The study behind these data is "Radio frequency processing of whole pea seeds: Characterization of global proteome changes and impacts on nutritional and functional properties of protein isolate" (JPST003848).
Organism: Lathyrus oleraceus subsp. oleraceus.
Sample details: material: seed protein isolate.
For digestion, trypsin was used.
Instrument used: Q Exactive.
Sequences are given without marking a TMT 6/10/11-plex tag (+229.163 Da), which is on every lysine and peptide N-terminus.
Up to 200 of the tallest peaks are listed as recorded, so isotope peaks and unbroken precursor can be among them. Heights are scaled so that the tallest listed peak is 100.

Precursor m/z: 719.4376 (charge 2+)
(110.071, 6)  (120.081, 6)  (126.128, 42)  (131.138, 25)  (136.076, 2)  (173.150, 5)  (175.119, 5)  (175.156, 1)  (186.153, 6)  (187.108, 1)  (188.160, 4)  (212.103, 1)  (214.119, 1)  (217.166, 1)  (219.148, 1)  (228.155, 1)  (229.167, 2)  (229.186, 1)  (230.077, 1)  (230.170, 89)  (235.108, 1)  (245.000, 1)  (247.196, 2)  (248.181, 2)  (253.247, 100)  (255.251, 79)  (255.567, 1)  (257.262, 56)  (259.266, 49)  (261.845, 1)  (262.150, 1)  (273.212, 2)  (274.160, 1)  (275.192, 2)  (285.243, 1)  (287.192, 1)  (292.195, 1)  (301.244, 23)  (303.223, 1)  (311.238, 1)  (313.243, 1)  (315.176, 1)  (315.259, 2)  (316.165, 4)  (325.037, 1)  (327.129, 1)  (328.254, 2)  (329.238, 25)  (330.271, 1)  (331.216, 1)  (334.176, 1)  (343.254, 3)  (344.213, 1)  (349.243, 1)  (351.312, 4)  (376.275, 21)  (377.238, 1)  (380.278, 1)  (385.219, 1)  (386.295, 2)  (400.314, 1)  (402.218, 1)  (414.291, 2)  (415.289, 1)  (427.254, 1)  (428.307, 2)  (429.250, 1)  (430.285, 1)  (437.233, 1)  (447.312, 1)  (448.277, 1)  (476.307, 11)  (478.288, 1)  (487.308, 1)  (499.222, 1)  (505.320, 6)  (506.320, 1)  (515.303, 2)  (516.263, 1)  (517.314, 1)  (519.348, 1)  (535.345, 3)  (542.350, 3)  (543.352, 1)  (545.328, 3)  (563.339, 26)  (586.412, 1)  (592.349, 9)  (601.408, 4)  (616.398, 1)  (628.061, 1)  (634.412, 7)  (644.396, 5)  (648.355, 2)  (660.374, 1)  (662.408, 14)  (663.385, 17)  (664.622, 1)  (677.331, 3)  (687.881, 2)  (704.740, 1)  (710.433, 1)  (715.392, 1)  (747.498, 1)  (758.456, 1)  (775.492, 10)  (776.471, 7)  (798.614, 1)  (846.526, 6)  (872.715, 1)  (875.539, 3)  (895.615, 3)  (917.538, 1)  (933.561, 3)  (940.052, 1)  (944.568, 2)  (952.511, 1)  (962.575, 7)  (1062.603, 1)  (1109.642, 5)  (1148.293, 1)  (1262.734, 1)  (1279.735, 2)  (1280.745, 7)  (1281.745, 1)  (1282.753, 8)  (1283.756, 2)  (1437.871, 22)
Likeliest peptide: VFSVIASEK
Conf.: 0.99
Alternative assignments: n/a
PTMs: only the fixed ones; Calculated mass: 1436.8645 Da; Precursor error: -2.7 ppm; Matched intensity: 48%; From protein: TOM1-like protein 2 (KIW84_032041, A0A9D5B1P8); Location: 108-116; Organism: Pisum sativum; Precursor neutral mass: 1436.861 Da; Residues whose order the peaks leave open: none
Annotation:
- y1 +K, 376.275
- y2 +E, 505.320
- y3 +S, 592.349
- y4 +A, 663.385
- y5 +I, 776.471
- y6 +V, 875.539
- y7 +S, 962.575
- y8 +F, 1109.642
- b1 +V, 329.238
- b2 +F, 476.307
- b3 +S, 563.339
- b4 +V, 662.408
- b5 +I, 775.492
- b6 +A, 846.526
- b7 +S, 933.561
- b8 +E, 1062.603
- y2-H2O, 487.308
- y5-H2O, 758.456
- y7-H2O, 944.568
- b3-H2O, 545.328
- b4-H2O, 644.396
- a1, 301.244
- a3, 535.345
- a4, 634.412
- a5, 747.498
- precursor-H2O++, 710.433
- precursor, 1437.871
- int(FSV-H2O), 316.165
- int(FSV), 334.176
- imm. F, 120.081
- intact tag, 230.170
- reporter ion, 126.128
- reporter ion, 131.138
- y2 13C, 506.320